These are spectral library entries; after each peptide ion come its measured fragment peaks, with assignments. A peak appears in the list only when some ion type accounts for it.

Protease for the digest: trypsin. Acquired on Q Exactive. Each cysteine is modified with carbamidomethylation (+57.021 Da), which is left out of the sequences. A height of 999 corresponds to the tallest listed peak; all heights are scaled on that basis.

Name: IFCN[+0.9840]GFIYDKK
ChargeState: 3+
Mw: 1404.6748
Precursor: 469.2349
mz: [120.081,129.102,130.086,133.043,136.076,147.113,233.165,244.130,261.160,275.208,308.106,320.125,333.086,390.235,407.191,433.209,480.157,553.298,565.244,593.240,666.385,985.499]
intensity: [999,422,82,129,219,155,210,180,76,296,45,78,57,192,70,35,46,238,37,35,52,75]
ann: ["Imm-F","y_1-H2O","y_1-NH3","Imm-C(cam)","Imm-Y","y_1","a_2","DK internal","b_2","y_2","FC internal","N[+0.9840]GF internal","CN[+0.9840]G internal","y_3","YDK internal","N[+0.9840]GFI internal","FCN[+0.9840]G internal","y_4","a_5","b_5","y_5","y_8"]
Confidence: 95%

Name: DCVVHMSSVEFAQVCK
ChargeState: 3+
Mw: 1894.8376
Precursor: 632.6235
mz: [147.113,200.103,237.135,276.065,307.144,336.203,347.172,375.132,406.212,517.246,534.272,605.307,611.261,742.302,752.376,898.354,916.366,997.422,1144.475]
intensity: [392,205,178,380,999,159,239,184,557,326,354,745,382,328,741,544,347,257,325]
ann: ["y_1","AQ internal","VH internal","b_2","y_2","VVH internal","FAQ internal","b_3","y_3","y_4-NH3","y_4","y_5","b_5","b_6","y_6","b_8-H2O","b_8","b_9-H2O","b_10"]
Confidence: 99%

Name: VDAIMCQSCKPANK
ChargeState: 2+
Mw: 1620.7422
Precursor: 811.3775
mz: [129.102,147.113,215.103,261.156,286.140,289.097,289.133,292.079,300.156,371.230,399.224,429.246,546.750,557.345,612.270,704.332,717.378,804.404,932.466,1092.493,1223.533]
intensity: [228,100,490,161,999,85,88,89,127,241,168,630,88,123,169,87,110,253,135,392,499]
ann: ["y_1-H2O","y_1","b_2","y_2","b_3","CQ internal","CK internal","MC internal","DAI internal","a_4","b_4","y_4","y_9²⁺","y_5","y_10²⁺","y_12²⁺","y_6","y_7","y_8","y_9","y_10"]
Confidence: 90%